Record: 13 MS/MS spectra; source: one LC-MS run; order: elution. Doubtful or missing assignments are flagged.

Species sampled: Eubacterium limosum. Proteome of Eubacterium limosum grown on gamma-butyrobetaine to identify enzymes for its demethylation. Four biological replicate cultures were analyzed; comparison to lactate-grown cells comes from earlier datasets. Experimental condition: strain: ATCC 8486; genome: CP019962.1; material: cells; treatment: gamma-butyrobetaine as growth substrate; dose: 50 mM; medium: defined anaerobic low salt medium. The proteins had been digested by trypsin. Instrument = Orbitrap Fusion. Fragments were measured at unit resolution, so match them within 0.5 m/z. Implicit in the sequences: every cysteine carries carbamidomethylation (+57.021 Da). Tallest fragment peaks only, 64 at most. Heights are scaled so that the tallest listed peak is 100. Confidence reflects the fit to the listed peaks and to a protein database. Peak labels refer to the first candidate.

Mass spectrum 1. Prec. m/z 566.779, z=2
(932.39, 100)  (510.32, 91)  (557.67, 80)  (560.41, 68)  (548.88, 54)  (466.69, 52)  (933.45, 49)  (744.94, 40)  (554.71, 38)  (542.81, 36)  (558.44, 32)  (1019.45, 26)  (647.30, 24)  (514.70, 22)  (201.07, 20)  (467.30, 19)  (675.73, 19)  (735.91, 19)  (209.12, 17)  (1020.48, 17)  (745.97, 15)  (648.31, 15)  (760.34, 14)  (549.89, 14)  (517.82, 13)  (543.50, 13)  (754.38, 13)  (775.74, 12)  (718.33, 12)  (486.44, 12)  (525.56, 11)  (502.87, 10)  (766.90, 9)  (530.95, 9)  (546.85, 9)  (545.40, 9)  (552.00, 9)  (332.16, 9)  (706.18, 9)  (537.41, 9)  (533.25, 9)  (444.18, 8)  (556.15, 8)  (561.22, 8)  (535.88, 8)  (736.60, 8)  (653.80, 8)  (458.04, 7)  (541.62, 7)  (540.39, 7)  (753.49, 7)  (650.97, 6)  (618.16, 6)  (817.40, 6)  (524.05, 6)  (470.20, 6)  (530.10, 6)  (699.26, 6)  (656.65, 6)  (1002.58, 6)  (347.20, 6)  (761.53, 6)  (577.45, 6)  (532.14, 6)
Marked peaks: 932.39 = y9+, 510.32 = y10++, 557.67 = p-H2O++, 466.69 = y9++, 933.45 = y9+ iso1, 1019.45 = y10+, 647.30 = y6+, 201.07 = b2+, 1020.48 = y10+ iso1, 760.34 = y7+, 332.16 = y3+, 817.40 = y8+, 761.53 = y7+ iso1
Best hit: ISN(deam)GIDEAGQK
Confidence: secure, 98%

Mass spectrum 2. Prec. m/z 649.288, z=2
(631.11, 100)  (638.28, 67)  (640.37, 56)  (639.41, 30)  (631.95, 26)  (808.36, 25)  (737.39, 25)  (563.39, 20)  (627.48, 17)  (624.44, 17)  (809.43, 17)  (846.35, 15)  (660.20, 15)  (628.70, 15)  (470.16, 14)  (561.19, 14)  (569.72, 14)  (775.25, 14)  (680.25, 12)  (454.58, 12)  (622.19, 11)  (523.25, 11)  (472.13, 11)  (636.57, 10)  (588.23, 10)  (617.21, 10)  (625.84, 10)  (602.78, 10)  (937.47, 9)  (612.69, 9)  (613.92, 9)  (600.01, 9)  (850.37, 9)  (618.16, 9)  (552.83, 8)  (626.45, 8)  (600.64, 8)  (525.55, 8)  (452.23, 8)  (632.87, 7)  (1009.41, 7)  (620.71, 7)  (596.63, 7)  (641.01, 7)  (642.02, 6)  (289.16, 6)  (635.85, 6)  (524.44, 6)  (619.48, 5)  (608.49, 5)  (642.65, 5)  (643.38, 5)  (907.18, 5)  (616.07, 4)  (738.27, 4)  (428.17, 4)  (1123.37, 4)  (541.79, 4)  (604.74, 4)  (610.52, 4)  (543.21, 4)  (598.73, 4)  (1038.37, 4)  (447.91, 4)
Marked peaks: 638.28 = y5+, 640.37 = p-H2O++, 639.41 = y5+ iso1, 808.36 = y7+, 737.39 = y6+, 563.39 = y10++, 809.43 = y7+ iso1, 846.35 = b9+, 660.20 = b7+, 561.19 = b6+, 775.25 = b8+, 523.25 = y4+, 472.13 = b5-H2O+, 937.47 = y8+, 452.23 = y3+, 1009.41 = b10+, 620.71 = y11++, 289.16 = y2+, 738.27 = y6+ iso1, 1123.37 = b11+, 543.21 = b6-H2O+
Best hit: GDSTEAVN(deam)AYNR
Confidence: secure, 99%

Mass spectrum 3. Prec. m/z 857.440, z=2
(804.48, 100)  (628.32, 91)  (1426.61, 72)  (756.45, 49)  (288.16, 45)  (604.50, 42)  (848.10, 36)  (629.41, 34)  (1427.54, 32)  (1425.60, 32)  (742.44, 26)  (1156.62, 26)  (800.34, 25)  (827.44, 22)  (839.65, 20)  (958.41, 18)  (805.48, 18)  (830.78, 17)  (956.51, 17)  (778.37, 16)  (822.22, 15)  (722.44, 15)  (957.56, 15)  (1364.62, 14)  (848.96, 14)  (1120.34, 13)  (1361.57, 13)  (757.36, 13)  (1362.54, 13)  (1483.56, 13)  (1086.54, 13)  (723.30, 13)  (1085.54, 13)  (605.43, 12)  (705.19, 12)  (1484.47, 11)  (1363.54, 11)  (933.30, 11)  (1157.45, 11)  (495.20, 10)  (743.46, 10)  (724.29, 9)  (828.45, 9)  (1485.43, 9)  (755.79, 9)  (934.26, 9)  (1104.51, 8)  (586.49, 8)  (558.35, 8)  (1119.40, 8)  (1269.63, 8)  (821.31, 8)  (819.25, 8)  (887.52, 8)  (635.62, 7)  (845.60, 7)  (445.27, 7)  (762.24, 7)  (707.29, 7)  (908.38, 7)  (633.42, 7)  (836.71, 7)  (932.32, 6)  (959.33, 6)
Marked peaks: 628.32 = y5+, 1426.61 = b13+, 756.45 = y6+, 288.16 = y2+ or a3+, 848.10 = p-H2O++, 629.41 = y5+ iso1, 1427.54 = b13+ iso1, 1156.62 = y10+, 827.44 = y7+, 958.41 = b9+, 956.51 = y8+, 757.36 = y6+ iso1, 1086.54 = b10+, 1085.54 = y9+, 1157.45 = y10+ iso1, 828.45 = y7+ iso1, 558.35 = b5+, 1269.63 = y11+, 887.52 = b8+, 635.62 = y11++, 445.27 = b4+, 959.33 = b9+ iso1
Best hit: SDIEIAQ(deam)EAKPQDIR
Confidence: probable, 85%
Alternatives: other [outside chance, 15%]

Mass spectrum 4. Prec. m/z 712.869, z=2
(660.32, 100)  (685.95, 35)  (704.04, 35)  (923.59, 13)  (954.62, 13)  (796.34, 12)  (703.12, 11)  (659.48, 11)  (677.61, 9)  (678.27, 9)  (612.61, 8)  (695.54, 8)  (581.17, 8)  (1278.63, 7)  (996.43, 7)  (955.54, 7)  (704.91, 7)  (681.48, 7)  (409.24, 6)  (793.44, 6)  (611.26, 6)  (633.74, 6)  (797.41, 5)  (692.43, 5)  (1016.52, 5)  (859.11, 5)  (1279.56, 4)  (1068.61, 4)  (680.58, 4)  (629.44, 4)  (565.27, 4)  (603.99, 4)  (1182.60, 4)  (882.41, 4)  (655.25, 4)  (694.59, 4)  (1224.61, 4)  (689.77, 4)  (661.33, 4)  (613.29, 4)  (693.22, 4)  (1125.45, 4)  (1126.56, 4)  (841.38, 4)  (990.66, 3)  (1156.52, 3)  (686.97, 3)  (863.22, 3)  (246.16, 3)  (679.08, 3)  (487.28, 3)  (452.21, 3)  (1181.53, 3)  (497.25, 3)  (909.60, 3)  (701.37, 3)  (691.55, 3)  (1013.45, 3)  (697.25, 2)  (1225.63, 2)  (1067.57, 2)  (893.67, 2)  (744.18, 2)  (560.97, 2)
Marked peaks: 704.04 = p-H2O++, 796.34 = y7+, 1278.63 = b12+, 996.43 = y9+, 409.24 = y3+, 611.26 = b6-H2O+, 797.41 = y7+ iso1, 1016.52 = b10+, 1279.56 = b12+ iso1, 629.44 = b6+, 1224.61 = y11+, 1125.45 = y10+, 246.16 = y2+, 909.60 = y8+, 1225.63 = y11+ iso1
Best hit: TVVESLSQN(deam)GYVK
Confidence: probable, 95%

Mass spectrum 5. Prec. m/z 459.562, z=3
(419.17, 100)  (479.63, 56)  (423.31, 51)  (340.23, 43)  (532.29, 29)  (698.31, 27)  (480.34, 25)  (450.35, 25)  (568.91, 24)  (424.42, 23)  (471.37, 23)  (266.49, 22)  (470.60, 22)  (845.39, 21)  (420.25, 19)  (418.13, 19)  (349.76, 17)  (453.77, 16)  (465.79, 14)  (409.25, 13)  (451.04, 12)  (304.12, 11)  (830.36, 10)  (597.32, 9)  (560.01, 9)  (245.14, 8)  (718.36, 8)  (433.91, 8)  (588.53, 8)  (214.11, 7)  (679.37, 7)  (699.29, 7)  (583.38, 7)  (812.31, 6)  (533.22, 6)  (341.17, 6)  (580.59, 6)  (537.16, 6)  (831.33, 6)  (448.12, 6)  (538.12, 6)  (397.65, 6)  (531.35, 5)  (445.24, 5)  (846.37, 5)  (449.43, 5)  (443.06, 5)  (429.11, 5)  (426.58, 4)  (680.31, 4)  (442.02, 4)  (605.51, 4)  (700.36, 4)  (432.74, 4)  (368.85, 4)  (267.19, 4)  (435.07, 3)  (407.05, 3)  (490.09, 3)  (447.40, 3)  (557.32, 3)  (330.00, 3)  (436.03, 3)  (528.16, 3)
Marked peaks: 419.17 = y3+, 479.63 = b8++, 423.31 = b7++, 340.23 = y5++, 532.29 = y4+, 698.31 = b6+, 845.39 = b7+, 420.25 = y3+ iso1, 349.76 = b6++, 453.77 = p-H2O+++, 304.12 = y2+, 679.37 = y5+, 699.29 = b6+ iso1, 583.38 = b5+, 533.22 = y4+ iso1, 397.65 = y6++, 846.37 = b7+ iso1
Best hit: KPEDIDFLN(deam)ER
Confidence: secure, 98%

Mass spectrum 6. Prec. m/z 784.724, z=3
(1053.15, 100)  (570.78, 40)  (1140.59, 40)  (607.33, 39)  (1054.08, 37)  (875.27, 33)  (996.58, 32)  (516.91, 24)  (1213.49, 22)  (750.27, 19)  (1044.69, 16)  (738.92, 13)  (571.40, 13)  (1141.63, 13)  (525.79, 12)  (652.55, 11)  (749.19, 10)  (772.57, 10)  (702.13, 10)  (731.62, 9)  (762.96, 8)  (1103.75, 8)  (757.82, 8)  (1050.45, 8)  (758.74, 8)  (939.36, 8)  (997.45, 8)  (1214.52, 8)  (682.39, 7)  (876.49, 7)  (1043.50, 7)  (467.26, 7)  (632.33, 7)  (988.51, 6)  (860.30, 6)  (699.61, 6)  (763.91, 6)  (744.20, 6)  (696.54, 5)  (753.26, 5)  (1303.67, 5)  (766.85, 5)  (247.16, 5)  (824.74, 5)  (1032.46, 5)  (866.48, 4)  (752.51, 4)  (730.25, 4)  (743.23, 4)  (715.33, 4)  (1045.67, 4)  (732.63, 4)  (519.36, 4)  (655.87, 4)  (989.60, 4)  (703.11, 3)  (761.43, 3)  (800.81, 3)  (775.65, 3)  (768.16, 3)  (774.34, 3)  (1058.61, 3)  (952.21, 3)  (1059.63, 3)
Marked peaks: 1053.15 = y20++, 875.27 = y8+ or y17++, 996.58 = y19++, 738.92 = b14++, 939.36 = y18++, 682.39 = b13++, 632.33 = y6+, 988.51 = y9+, 699.61 = y14++, 247.16 = b2+, 519.36 = y5+, 989.60 = y9+ iso1, 761.43 = y7+, 774.34 = b7-NH3+
Best hit: FVLNETSYHGSGAINEIATEAK selected as M+1
Confidence: secure, 99%

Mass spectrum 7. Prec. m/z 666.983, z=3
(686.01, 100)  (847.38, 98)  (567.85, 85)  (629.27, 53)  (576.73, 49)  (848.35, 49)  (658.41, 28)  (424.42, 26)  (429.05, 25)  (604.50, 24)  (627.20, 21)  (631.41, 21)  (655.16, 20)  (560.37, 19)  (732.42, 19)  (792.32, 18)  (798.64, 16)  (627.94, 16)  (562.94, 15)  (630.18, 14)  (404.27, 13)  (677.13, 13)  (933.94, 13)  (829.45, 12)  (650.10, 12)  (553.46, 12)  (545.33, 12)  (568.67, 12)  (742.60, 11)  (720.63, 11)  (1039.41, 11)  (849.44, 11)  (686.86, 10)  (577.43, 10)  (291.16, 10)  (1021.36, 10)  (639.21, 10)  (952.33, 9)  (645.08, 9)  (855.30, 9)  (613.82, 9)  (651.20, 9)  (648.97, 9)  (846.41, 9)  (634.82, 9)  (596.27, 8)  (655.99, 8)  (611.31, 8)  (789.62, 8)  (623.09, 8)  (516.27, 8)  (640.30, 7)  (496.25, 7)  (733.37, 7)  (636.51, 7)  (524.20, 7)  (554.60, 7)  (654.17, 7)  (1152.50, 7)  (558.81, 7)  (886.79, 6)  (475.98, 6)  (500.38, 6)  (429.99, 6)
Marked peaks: 686.01 = y13++, 847.38 = y9+, 567.85 = b10-H2O++, 629.27 = b6+, 576.73 = b10++, 848.35 = y9+ iso1, 424.42 = y9++, 604.50 = y12++, 560.37 = y6+, 732.42 = y8+, 792.32 = b7+, 630.18 = b6+ iso1, 404.27 = y4+, 742.60 = y14++, 720.63 = b13++, 1039.41 = b9+, 291.16 = y3+, 952.33 = b8+, 611.31 = b6-H2O+, 516.27 = b5+, 524.20 = y11++, 1152.50 = b10+
Best hit: IDGTEIYCSIDN(deam)GGVLGSK
Confidence: secure, 98%

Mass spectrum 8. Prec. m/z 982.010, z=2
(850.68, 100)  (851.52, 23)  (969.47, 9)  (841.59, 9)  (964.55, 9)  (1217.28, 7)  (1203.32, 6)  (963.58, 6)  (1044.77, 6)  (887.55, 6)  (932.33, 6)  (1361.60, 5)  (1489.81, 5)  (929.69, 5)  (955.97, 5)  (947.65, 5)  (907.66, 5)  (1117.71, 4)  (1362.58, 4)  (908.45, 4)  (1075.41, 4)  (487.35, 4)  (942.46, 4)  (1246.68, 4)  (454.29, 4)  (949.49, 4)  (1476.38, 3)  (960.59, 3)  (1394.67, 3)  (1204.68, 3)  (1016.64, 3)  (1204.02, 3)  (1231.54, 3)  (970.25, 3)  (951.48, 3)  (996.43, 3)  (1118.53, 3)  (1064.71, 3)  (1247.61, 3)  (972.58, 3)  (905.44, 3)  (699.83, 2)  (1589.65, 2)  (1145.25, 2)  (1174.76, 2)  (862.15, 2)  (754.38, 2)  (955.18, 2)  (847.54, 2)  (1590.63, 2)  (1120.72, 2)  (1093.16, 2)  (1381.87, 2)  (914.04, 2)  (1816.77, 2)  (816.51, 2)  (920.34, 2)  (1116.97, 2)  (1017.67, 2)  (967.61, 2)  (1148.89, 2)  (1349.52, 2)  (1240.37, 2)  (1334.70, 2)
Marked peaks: 850.68 = y16++, 841.59 = y16-H2O++, 887.55 = y9+, 1489.81 = y14+, 1117.71 = y11+, 1075.41 = b9+, 487.35 = y5+, 1246.68 = y12+, 1016.64 = y10+, 1247.61 = y12+ iso1, 972.58 = p-H2O++, 816.51 = y8+, 1017.67 = y10+ iso1
Best hit: VYPIQDETEADTILAGVK selected as M+1
Confidence: secure, 99%

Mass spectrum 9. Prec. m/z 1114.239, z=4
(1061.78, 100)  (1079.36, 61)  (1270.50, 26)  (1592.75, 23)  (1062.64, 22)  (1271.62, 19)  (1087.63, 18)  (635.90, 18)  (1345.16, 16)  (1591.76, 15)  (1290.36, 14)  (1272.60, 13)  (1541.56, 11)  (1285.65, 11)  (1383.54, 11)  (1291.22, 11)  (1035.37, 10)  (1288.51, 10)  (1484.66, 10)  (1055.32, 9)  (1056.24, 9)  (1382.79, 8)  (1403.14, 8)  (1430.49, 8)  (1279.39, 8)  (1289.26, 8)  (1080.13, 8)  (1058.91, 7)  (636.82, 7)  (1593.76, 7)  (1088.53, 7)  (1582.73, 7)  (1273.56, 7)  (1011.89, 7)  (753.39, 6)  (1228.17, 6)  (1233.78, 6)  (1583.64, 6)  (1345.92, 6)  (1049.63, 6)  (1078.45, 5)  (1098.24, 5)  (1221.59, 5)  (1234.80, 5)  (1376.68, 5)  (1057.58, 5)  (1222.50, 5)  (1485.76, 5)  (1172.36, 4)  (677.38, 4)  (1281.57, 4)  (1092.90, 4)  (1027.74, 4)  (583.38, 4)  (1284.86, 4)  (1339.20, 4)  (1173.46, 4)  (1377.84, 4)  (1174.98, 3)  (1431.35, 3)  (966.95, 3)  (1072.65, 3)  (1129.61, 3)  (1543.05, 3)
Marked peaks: 1061.78 = b28+++ or y26+++, 1079.36 = b19++, 1270.50 = y10+, 1271.62 = y10+ iso1, 1345.16 = b35+++, 1591.76 = b28++, 1541.56 = b27++, 753.39 = y6+, 1221.59 = b22++, 583.38 = y4+
Best hit: DLVGHAMDMTPTMLNYQTHVDADSCYNTPPCYGIYICK selected as M+2
Confidence: favoured, 65%
Alternatives: DLVGHAMDMTPTMLN(deam)YQTHVDADSCYNTPPCYGIYICK selected as M+1 [outside chance, 20%]; other [outside chance, 15%]

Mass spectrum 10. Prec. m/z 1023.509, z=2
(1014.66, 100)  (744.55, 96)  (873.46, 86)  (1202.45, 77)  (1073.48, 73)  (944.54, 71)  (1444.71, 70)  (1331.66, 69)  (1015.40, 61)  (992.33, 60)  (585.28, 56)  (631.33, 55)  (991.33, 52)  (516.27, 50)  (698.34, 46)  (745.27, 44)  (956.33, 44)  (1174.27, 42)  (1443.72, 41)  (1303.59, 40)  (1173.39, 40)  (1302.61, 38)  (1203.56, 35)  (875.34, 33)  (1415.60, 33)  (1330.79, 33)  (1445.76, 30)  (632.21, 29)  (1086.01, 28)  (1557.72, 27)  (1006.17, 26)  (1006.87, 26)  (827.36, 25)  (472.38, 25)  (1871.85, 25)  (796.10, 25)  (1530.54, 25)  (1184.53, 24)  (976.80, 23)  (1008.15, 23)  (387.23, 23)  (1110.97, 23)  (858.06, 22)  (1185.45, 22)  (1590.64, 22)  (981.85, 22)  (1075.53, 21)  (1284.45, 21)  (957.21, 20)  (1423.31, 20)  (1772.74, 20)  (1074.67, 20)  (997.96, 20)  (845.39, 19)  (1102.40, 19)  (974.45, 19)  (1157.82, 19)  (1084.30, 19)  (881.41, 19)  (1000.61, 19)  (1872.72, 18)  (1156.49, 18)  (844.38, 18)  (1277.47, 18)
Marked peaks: 1014.66 = p-H2O++, 744.55 = y6+, 873.46 = y7+, 1202.45 = y10+, 1073.48 = y9+, 944.54 = y8+, 1444.71 = y12+, 1331.66 = y11+, 585.28 = b5-NH3+, 631.33 = y5+, 516.27 = y4+, 698.34 = b6-NH3+, 1173.39 = b10+, 1302.61 = b11+, 1203.56 = y10+ iso1, 1415.60 = b12+, 1445.76 = y12+ iso1, 632.21 = y5+ iso1, 1557.72 = y13+, 827.36 = b7-NH3+, 1871.85 = b16+, 1530.54 = b13+, 1184.53 = y10-H2O+, 387.23 = y3+, 1185.45 = y10-H2O+ iso1, 1772.74 = b15+, 1074.67 = y9+ iso1, 1102.40 = b9+, 1872.72 = b16+ iso1, 1156.49 = b10-NH3+, 844.38 = b7+
Best hit: QTMQILQ(deam)EEAELDEIVR
Confidence: probable, 85%
Alternatives: Q(deam)TMQILQEEAELDEIVR [outside chance, 10%]

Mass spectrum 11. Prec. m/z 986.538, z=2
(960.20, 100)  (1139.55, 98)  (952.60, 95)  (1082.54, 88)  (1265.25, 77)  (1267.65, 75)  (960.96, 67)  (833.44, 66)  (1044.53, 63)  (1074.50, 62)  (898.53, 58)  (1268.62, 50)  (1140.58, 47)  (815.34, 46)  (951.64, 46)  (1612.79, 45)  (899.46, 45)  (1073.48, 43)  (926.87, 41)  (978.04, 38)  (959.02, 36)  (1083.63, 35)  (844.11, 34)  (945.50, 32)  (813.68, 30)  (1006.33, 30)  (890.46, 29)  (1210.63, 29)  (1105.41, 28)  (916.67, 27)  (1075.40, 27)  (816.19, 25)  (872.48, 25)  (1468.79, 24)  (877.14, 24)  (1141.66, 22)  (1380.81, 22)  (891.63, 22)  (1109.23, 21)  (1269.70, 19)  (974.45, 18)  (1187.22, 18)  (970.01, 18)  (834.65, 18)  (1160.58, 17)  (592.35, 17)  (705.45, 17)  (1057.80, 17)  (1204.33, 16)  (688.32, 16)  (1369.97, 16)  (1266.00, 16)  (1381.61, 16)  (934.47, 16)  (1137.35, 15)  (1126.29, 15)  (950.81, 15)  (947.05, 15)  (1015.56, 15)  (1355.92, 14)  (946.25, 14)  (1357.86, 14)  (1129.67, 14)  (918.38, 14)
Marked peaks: 1139.55 = y11+, 1082.54 = y10+, 1267.65 = y13+, 833.44 = b8+, 1044.53 = b11+, 1268.62 = y13+ iso1, 1140.58 = y11+ iso1, 815.34 = b8-H2O+, 1083.63 = y10+ iso1, 813.68 = y7+, 890.46 = b9+, 1210.63 = y12+, 816.19 = b8-H2O+ iso1, 872.48 = b9-H2O+, 1380.81 = y14+, 891.63 = b9+ iso1, 592.35 = b5+, 705.45 = b6+, 688.32 = b6-NH3+, 1381.61 = y14+ iso1
Best hit: N(deam)TVYLIGAGPGDPELITLK
Confidence: favoured, 80%
Alternatives: other [outside chance, 20%]

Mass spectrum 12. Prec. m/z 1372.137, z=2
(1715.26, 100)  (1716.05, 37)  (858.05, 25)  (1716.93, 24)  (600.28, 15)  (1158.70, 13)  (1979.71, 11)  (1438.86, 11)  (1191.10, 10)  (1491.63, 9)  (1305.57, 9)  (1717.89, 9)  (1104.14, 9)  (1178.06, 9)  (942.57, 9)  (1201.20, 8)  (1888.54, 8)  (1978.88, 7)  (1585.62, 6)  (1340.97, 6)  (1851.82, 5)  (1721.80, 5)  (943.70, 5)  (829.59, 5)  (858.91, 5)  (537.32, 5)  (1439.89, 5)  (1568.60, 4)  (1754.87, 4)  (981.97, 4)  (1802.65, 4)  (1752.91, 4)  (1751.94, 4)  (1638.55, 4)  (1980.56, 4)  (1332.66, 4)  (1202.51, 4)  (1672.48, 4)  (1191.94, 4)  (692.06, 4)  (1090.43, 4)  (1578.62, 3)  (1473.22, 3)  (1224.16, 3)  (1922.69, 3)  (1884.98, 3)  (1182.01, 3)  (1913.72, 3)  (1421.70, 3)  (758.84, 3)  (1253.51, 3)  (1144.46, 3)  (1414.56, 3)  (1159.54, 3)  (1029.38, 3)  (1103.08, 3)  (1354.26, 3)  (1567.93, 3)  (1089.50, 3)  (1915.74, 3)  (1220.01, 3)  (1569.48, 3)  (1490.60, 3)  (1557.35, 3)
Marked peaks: 600.28 = y5+, 1158.70 = y10+, 1438.86 = b13+, 1305.57 = y11+, 1104.14 = y20++, 942.57 = y8+, 1978.88 = y18+, 1585.62 = b14+, 1721.80 = y15+, 943.70 = y8+ iso1, 829.59 = y7+, 537.32 = b4+, 1439.89 = b13+ iso1, 1568.60 = b14-NH3+, 1421.70 = b13-NH3+, 1253.51 = b11+, 1159.54 = y10+ iso1, 1569.48 = b14-NH3+ iso1, 1490.60 = y13+
Best hit: FELFIN(deam)GAECANAFSELNDPIDQK
Confidence: favoured, 80%
Alternatives: other [outside chance, 20%]

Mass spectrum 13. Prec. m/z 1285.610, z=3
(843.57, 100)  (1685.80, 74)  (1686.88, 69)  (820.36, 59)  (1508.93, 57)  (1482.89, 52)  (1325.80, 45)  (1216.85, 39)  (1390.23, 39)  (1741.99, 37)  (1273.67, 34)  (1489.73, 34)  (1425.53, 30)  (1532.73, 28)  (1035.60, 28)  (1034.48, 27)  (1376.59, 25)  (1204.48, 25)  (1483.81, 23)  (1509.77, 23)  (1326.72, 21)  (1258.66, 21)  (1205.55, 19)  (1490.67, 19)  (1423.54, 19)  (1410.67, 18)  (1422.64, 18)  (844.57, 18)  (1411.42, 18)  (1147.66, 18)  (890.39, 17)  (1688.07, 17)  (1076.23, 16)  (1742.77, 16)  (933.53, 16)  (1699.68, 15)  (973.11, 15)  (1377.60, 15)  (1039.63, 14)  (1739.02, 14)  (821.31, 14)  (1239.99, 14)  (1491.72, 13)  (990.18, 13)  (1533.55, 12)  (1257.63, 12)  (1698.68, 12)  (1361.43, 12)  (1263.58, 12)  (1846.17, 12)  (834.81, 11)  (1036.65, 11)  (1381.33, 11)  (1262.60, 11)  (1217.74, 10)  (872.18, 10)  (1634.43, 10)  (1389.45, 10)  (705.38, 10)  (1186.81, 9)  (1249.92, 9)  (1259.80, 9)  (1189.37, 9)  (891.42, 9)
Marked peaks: 843.57 = y16++, 1685.80 = y16+, 1686.88 = y16+ iso1, 820.36 = y8+, 1508.93 = b29-H2O++, 1482.89 = y28++, 1325.80 = y24++, 1216.85 = y22++, 1741.99 = y33++, 1489.73 = y14+, 1035.60 = b20++, 1034.48 = y10+, 1376.59 = y13+, 1204.48 = b13+, 1205.55 = b13+ iso1, 1490.67 = y14+ iso1, 1423.54 = b15+ iso1, 1410.67 = b27++, 1422.64 = b15+, 1147.66 = y11+, 890.39 = b9+, 933.53 = y9+, 973.11 = y18++, 1377.60 = y13+ iso1, 821.31 = y8+ iso1, 1239.99 = b24++, 1361.43 = y25++, 1262.60 = y12+, 1634.43 = y31++, 705.38 = y7+
Best hit: NASVSQGFVDAGAAFDDEQCVPVLNDLTIDGDTATLK selected as M+1
Confidence: probable, 95%